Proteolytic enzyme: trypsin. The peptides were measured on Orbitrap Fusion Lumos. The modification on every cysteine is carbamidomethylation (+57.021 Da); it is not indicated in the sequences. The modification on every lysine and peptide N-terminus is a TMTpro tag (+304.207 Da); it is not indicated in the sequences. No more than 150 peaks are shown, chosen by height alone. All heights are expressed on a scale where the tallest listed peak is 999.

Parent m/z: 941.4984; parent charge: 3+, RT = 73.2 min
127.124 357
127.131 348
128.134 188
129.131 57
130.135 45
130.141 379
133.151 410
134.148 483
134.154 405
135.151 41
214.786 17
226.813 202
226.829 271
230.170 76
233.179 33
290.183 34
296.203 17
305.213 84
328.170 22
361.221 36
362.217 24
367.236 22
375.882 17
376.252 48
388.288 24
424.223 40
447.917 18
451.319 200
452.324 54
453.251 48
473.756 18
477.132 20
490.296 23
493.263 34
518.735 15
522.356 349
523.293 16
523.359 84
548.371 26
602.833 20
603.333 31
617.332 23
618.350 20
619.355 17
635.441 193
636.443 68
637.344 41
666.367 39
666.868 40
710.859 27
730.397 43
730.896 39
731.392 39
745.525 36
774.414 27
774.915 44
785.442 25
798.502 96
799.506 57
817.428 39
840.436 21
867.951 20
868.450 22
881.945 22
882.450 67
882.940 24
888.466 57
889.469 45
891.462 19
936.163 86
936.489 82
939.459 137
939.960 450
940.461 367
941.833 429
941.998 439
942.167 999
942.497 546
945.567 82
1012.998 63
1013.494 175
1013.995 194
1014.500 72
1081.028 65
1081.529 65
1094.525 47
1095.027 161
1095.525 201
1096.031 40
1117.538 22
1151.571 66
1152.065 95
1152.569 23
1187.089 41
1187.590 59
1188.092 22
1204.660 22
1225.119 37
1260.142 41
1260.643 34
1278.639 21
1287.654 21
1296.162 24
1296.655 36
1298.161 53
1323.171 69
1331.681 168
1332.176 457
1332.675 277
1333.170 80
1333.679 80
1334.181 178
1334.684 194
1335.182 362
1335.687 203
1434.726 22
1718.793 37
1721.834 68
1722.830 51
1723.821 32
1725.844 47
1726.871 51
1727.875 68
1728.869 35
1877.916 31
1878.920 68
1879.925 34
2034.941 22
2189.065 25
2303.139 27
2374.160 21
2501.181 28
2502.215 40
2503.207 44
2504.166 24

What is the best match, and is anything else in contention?
- ANQMRPMVVQSSEDFYLAK: 99%

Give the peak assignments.
reporter ion at 127.124; reporter ion at 127.131; reporter ion at 128.134; reporter ion at 129.131; reporter ion at 130.135; reporter ion at 130.141; reporter ion at 133.151; reporter ion at 134.148; reporter ion at 134.154; reporter ion at 135.151; tag ion at 305.213; int(PMV) at 328.170; b1 at 376.252; int(FYL) at 424.223; y1 at 451.319; y1 isotope at 452.324; b5++ at 453.251; b2 at 490.296; b6-NH3++ at 493.263; y2 at 522.356; y2 isotope at 523.359; b3 at 618.350; y3 at 635.441; y3 isotope at 636.443; b9++ at 666.367; b9++ isotope at 666.868; b10++ at 730.397; b10++ isotope at 730.896; b10++ 2nd isotope at 731.392; y4 at 798.502; y4 isotope at 799.506; b12++ at 817.428; b13++ at 881.945; b5-NH3 at 888.466; b5-NH3 isotope at 889.469; b14++ at 939.459; y5 at 945.567; b15++ at 1012.998; b16++ at 1094.525; b14 at 1877.916; b14 isotope at 1878.920; b14 2nd isotope at 1879.925

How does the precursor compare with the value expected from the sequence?
The expected m/z is 941.4990, making the error -0.6 ppm.

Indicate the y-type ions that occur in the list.
y1, y2, y3, y4 and y5.